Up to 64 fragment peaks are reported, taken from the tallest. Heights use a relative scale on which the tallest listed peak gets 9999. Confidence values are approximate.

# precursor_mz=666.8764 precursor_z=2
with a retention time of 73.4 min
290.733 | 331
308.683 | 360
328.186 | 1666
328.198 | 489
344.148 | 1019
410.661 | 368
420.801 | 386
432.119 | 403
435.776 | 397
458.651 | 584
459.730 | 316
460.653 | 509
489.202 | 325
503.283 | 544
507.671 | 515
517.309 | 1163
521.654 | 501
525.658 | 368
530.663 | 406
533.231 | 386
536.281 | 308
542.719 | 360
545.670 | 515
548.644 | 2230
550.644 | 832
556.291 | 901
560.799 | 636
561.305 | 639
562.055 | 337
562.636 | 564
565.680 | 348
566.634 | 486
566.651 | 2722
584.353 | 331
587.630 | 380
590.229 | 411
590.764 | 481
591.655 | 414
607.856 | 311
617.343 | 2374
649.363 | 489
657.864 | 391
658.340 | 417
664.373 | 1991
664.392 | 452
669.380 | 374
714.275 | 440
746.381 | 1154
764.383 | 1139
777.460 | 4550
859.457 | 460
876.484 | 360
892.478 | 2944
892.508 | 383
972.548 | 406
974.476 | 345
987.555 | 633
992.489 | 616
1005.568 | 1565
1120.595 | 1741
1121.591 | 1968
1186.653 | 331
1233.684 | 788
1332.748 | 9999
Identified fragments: 328.186 (b3); 503.283 (y8²⁺); 517.309 (y4); 556.291 (b5); 560.799 (y9²⁺); 561.305 (y9²⁺+i); 617.343 (y10²⁺); 657.864 (p-H2O²⁺); 664.373 (y5); 669.380 (b6); 777.460 (y6); 892.478 (y7); 972.548 (b8); 987.555 (y8-H2O); 1005.568 (y8); 1120.595 (y9); 1121.591 (y9+i); 1186.653 (b10); 1233.684 (y10); 1332.748 (p)
Matches:
1. VLDLDLFRVDK	0.99
PTMs: none
Elemental formula: C61H101N15O18
Precursor mass error: -5.0 ppm
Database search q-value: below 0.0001
Precursor neutral mass: 1331.738 Da

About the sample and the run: Sample origin: Bos taurus. Experimental condition: strain: Holstein (donor dams); material: pooled embryos; setting: developed in vivo; time: blastocyst. Digestion was done with trypsin. These spectra were measured on timsTOF Pro.